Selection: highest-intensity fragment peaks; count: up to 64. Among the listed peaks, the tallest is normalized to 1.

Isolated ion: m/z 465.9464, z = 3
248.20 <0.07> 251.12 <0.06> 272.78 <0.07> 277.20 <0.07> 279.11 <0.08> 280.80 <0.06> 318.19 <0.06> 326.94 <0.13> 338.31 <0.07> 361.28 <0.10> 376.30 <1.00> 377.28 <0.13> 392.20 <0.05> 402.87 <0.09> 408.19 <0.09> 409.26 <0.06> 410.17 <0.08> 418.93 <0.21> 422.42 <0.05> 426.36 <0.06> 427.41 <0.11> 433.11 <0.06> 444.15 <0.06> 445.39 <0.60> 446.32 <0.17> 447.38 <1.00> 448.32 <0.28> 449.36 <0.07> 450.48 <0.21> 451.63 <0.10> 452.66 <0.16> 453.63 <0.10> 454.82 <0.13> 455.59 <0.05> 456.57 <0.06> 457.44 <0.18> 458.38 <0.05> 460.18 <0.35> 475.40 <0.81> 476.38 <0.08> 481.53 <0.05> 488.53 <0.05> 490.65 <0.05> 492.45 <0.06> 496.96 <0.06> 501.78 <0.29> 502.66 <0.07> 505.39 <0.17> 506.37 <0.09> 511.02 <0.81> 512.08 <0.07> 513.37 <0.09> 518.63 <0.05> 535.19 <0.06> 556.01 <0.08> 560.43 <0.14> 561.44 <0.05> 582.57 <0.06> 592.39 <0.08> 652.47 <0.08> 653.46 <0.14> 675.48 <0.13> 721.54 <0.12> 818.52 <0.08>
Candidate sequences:
#1 SK[TMT6plex]FEDLAK[TMT6plex] (secure, 98%)
Error: -0.1 ppm; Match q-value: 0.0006; Source protein: High mobility group protein B2 (Hmgb2, P30681); Location: 58-65; Organism: Mus musculus; Order not fixed by the main ion series: S1-K2
Fragment ions:
y4++	338.31
b4++	361.28
y1	376.30
y1 M+1	377.28
y5++	402.87
b5++	418.93
b2-H2O	427.41
b2	445.39
b2 M+1	446.32
y2	447.38
y2 M+1	448.32
precursor-H2O+++	460.18
b6++	475.40
b7++	511.02
y3	560.43
y3 M+1	561.44
b3	592.39
y4	675.48
b4	721.54
b5-H2O	818.52

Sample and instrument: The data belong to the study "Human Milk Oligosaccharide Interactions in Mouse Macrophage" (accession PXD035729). The analysed material came from Mus musculus. Conditions of this sample: strain: RAW 264.7; material: macrophage cells; extract: streptavidin enrichment of probe-crosslinked proteins. The peptides come from proteins digested with trypsin. The peptide ions were fragmented by CID. Low-resolution MS/MS; allow 0.5 m/z on fragment masses.